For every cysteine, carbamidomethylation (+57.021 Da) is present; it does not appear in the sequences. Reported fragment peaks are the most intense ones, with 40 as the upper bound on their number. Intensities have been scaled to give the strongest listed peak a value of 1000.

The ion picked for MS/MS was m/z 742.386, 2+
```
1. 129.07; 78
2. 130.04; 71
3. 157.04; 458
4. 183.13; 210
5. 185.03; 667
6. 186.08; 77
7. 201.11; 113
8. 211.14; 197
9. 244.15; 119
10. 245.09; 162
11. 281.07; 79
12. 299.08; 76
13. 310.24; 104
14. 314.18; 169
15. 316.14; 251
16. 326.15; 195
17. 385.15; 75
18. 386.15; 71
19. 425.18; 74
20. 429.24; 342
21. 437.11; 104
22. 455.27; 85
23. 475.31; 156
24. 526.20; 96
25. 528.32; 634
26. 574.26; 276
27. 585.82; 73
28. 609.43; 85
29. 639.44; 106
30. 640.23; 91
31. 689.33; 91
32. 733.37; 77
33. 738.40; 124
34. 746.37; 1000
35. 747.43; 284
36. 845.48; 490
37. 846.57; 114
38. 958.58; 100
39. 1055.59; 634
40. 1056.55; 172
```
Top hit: LAEDPLVGDVAQEK
Estimated confidence: high, 99%
Mods: none | Explained intensity: 73% | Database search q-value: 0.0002 | Order taken from the database: L1-A2, A11-K14
Marked peaks:
- y4+, 475.31
- y5+, 574.26
- y6+, 689.33
- y7+, 746.37
- y8+, 845.48
- y9+, 958.58
- y10+, 1055.59
- y10++, 528.32
- y11++, 585.82
- b2+, 185.03
- b3+, 314.18
- b4+, 429.24
- b5+, 526.20
- b6+, 639.44
- b7+, 738.40
- y1-H2O+, 129.07
- a2+, 157.04
- precursor-H2O++, 733.37
- y7+ 13C, 747.43
- y8+ 13C, 846.57
- y10+ 13C, 1056.55

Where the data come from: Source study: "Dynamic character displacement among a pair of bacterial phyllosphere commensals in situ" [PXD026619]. Species in the dataset: Rhizobium sp. Leaf68 and Sphingomonas sp. Leaf257. The proteins had been digested by trypsin. Fragmentation was carried out by HCD, with Orbitrap Fusion as the instrument. Fragment tolerance: 0.5 m/z.